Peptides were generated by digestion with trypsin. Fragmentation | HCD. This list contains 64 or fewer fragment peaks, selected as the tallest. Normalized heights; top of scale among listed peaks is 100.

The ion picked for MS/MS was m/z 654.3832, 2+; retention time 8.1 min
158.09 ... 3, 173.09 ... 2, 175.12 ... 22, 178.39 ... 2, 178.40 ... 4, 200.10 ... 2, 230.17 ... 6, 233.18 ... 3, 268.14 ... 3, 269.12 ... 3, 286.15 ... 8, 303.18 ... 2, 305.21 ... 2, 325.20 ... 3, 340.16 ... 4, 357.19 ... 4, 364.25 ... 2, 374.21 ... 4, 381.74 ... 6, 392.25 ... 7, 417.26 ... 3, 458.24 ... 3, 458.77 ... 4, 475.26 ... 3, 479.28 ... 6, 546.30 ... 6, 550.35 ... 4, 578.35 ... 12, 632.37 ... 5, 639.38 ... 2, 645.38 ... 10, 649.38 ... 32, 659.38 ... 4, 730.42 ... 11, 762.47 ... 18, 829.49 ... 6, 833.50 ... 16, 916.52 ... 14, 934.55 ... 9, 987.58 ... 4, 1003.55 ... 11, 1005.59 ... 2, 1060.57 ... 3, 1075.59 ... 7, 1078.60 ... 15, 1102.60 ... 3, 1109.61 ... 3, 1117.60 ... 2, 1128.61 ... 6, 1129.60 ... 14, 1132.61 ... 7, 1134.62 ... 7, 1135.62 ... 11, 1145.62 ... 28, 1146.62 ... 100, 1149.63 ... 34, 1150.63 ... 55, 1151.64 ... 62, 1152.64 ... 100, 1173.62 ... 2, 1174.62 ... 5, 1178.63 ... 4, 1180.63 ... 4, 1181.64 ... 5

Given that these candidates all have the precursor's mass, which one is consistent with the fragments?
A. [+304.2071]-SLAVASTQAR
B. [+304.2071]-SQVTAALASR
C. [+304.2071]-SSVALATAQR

C
Looking at matched b and y ions, we get 7 for A, 3 for B and 17 for C.

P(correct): 99%
Fragment ions: 649.38 = b4; 175.12 = y1; 762.47 = b5; 833.50 = b6; 916.52 = y9; 578.35 = b3; 730.42 = y7; 645.38 = p-H2O(2+); 934.55 = b7; 286.15 = y2-NH3; 392.25 = b1; 479.28 = b2; 546.30 = y5; 829.49 = y8; 357.19 = y3-NH3; 374.21 = y3; 987.58 = b8-H2O; 550.35 = a3; 659.38 = y6; 458.24 = y4-NH3; 158.09 = y1-NH3; 475.26 = y4; 303.18 = y2; 305.21 = whole tag; 1005.59 = b8; 364.25 = a1